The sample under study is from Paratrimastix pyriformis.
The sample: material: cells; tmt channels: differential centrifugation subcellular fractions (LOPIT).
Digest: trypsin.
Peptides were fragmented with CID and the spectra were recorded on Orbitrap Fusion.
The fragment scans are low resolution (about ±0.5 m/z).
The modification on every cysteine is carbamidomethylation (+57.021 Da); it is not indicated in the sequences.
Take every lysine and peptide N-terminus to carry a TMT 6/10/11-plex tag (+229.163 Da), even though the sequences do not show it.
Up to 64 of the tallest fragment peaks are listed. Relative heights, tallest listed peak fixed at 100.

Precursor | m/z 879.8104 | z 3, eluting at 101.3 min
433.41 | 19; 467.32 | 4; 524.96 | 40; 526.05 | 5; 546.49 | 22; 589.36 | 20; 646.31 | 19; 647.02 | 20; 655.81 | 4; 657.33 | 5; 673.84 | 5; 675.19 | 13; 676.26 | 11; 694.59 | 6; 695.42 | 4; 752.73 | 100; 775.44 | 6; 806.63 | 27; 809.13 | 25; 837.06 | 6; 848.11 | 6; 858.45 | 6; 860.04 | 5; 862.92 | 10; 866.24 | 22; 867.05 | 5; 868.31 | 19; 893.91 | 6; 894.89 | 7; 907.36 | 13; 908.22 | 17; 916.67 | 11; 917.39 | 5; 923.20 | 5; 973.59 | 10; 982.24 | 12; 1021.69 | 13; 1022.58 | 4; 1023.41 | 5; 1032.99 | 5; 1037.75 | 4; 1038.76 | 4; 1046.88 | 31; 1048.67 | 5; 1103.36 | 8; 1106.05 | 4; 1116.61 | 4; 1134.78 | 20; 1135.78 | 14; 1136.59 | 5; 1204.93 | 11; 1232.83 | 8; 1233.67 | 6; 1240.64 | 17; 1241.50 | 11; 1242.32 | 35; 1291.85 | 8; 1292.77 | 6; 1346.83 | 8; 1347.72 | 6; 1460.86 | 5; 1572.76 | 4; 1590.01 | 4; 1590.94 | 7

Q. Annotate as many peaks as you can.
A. 433.41 [y2+], 546.49 [y3+], 806.63 [y5+], 1021.69 [y7+], 1134.78 [y8+], 1346.83 [y10+], 1460.86 [y11+], 1590.01 [y12+], 467.32 [b4++], 1048.67 [b5+], 524.96 [b5++], 589.36 [b6++], 1291.85 [b7+], 646.31 [b7++], 752.73 [b9++], 809.13 [b10++], 866.24 [b11++], 982.24 [b13++], 1046.88 [b14++], 1103.36 [b15++], 1037.75 [b14-H2O++], 916.67 [b12++ or b4-NH3+], 1022.58 [y7+ isotope], 1135.78 [y8+ isotope], 1292.77 [b7+ isotope], 1347.72 [y10+ isotope]

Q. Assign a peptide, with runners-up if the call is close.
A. AQFKDENPDLNTMELGK
Confidence in the match: 99%

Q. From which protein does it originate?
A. Thioredoxin reductase (PAPYR_1168, A0ABQ8US97), residues 106 to 122.

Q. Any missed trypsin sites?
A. 1 altogether: after K4.